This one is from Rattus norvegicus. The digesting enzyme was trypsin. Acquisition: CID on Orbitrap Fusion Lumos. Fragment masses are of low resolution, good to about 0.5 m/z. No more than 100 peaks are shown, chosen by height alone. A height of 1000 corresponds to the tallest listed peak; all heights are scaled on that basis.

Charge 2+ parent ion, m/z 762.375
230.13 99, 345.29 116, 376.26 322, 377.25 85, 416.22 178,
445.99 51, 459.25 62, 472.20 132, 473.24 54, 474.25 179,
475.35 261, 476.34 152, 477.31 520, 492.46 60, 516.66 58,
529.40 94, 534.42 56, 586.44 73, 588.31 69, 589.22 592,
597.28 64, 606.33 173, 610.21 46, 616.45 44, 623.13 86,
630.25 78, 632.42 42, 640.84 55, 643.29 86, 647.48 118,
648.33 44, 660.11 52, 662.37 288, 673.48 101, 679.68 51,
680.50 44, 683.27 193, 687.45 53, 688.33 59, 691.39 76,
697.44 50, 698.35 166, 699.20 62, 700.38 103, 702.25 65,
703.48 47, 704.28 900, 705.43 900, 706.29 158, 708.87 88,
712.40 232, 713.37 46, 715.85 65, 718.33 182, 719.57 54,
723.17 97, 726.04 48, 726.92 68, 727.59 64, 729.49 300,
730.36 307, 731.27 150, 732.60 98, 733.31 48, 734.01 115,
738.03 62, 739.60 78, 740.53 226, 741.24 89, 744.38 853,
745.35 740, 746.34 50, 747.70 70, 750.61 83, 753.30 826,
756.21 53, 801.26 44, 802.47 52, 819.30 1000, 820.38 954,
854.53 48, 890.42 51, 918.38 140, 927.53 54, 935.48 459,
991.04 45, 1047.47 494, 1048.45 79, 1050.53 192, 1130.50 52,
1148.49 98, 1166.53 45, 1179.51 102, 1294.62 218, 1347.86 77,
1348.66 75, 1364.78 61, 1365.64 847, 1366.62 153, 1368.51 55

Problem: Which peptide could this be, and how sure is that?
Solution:
* [+229.1629]-DEDDDVETK[+229.1629], 0.99

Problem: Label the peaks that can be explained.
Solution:
- 345.29: b1+
- 376.26: y1+
- 377.25: y1+ isotope
- 474.25: b2+
- 477.31: y2+
- 588.31: y3-H2O+
- 589.22: b3+
- 606.33: y3+
- 687.45: y4-H2O+
- 688.33: y4-NH3+
- 704.28: b4+
- 705.43: y4+
- 706.29: y4+ isotope
- 753.30: precursor-H2O++
- 801.26: b5-H2O+
- 802.47: y5-H2O+
- 819.30: b5+
- 890.42: a6+
- 918.38: b6+
- 935.48: y6+
- 1047.47: b7+
- 1048.45: b7+ isotope
- 1050.53: y7+
- 1130.50: b8-H2O+
- 1148.49: b8+
- 1179.51: y8+

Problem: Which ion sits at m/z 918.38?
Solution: m/z 918.38, ion b6+, the first 6 residues (DEDDDV), charge 1+.

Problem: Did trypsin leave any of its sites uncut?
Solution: The peptide contains none.

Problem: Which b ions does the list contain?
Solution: b1, b2, b3, b4, b5, b6, b7 and b8.

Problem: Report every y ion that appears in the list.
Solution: y1, y2, y3, y4, y6, y7 and y8.